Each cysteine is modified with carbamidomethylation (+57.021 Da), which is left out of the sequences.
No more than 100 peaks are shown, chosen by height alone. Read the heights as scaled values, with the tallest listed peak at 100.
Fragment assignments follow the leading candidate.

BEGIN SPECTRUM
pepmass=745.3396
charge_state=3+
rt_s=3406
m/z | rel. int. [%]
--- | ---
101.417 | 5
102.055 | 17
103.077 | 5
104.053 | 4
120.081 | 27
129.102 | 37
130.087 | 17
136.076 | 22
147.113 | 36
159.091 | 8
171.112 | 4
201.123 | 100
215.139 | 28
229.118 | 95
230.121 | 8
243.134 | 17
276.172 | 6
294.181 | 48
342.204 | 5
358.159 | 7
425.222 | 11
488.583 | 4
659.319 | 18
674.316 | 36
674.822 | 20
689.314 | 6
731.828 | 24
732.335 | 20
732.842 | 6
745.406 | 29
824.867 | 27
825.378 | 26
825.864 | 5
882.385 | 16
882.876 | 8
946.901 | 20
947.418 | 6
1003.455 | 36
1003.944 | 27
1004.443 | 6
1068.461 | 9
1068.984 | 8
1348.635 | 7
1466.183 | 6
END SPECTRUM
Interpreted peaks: 102.055 [immonium E] | 104.053 [immonium M] | 120.081 [immonium F] | 129.102 [y1-H2O+] | 130.087 [y1-NH3+] | 136.076 [immonium Y] | 147.113 [y1+] | 159.091 [immonium W] | 201.123 [a2+] | 215.139 [int EL-CO] | 229.118 [b2+] | 230.121 [b2+ M+1] | 243.134 [int EL] | 276.172 [y2-H2O+] | 294.181 [y2+] | 342.204 [b3+] | 358.159 [int LED] | 425.222 [y3+] | 659.319 [y5+] | 674.316 [y12++] | 674.822 [y12++ M+1] | 731.828 [y13++] | 732.335 [y13++ M+1] | 732.842 [y13++ M+2] | 824.867 [y14++] | 882.385 [y15++] | 946.901 [y16++] | 1003.455 [y17++]
Rank 1: VELEDWN[+0.9840]GRTSTADYAMFK (very likely)
Modified residues: deamidation on N7 | Elemental formula: C98H144N24O34S | Calculated mass: 2232.9997 Da | Precursor mass error: -1.2 ppm | Intensity explained: 82% | Bonds covered: 10 of 18 | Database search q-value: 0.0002 | Species: Homo sapiens | Observed mass: 2232.997 Da | Order not fixed by the main ion series: V1-E2, G8-D14, Y15-A16

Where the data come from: The biological source of the sample is Homo sapiens. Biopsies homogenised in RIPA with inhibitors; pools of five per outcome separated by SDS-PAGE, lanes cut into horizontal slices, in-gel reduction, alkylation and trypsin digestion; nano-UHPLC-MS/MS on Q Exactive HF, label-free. The sample: run type: fraction series; material: kidney cortex biopsy, pooled; fraction: gel slice 14. The protein sample was treated with trypsin for digestion. The instrument was Q Exactive HF.